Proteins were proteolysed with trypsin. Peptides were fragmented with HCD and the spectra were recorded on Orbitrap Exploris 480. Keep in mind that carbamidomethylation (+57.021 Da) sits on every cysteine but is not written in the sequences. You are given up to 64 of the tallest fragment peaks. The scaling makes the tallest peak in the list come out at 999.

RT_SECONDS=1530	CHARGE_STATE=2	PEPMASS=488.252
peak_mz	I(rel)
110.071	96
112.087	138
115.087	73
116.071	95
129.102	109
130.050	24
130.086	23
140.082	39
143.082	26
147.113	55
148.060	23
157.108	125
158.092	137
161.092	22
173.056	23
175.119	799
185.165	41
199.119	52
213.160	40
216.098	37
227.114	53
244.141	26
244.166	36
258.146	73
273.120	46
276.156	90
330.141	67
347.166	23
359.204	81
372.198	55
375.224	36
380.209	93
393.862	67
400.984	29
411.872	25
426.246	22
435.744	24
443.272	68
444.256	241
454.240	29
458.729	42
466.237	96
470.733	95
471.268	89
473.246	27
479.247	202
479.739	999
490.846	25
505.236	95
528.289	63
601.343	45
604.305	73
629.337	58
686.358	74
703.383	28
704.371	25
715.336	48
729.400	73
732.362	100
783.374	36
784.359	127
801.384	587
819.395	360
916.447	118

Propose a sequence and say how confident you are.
{"RSQVGTGDR": 0.99}

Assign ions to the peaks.
112.087 imm. R-17
157.108 y1-18
158.092 y1-17
173.056 internal GD
175.119 y1
216.098 y4-17^2
227.114 b2-17
244.141 b2
258.146 internal VGT
273.120 y2-17
330.141 y3-17
347.166 y3
372.198 b3
443.272 a4
454.240 b4-17
471.268 b4
479.247 parent-18^2
479.739 parent-17^2
505.236 y5
528.289 b5
601.343 a6
604.305 y6
629.337 b6
686.358 b7
715.336 y7-17
732.362 y7
783.374 b8-18
784.359 b8-17
801.384 b8
819.395 y8